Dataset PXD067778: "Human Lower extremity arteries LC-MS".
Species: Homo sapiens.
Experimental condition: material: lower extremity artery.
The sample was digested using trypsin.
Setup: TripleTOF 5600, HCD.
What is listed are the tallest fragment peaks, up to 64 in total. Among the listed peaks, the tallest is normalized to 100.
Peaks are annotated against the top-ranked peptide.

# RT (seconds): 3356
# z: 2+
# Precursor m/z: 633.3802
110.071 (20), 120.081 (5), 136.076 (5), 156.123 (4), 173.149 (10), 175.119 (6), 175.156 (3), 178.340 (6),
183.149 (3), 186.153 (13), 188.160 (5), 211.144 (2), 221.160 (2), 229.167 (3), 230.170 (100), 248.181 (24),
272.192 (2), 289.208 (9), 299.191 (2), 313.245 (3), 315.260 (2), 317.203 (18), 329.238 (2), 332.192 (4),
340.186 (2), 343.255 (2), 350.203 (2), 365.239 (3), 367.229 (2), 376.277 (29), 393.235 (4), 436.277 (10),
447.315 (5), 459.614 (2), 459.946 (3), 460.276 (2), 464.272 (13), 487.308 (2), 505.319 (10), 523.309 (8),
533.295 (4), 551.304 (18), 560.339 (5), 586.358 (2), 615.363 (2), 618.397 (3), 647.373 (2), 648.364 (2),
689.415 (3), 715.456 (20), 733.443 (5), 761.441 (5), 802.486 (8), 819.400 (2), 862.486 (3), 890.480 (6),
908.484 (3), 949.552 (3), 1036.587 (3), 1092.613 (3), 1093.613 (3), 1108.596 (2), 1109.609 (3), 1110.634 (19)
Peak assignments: whole tag 230.170, y1 376.277, y4 715.456, b1 317.203, b3 551.304, b2 464.272, y2 505.319, a2 436.277, a1 289.208, a3 523.309, y5 802.486, b6 890.480, a5 733.443, immonium F 120.081, b5 761.441, b3-18 533.295, y5-17^2+ 393.235, a6 862.486, y3 618.397, y6 949.552, internal PLE 340.186, y2-18 487.308
Call: [TMT6plex]-SFSPLEK[TMT6plex]
Confidence: almost certain, 99%
Other contenders: none found
PTMs: a TMT 6/10/11-plex tag on the N-terminus and a TMT 6/10/11-plex tag on K7; Elemental formula: C53[13C]8H98N10[15N]2O16; Precursor mass error: +2.0 ppm; Protein's organism: Homo sapiens; Observed mass: 1264.746 Da; Order not shown by the fragments: none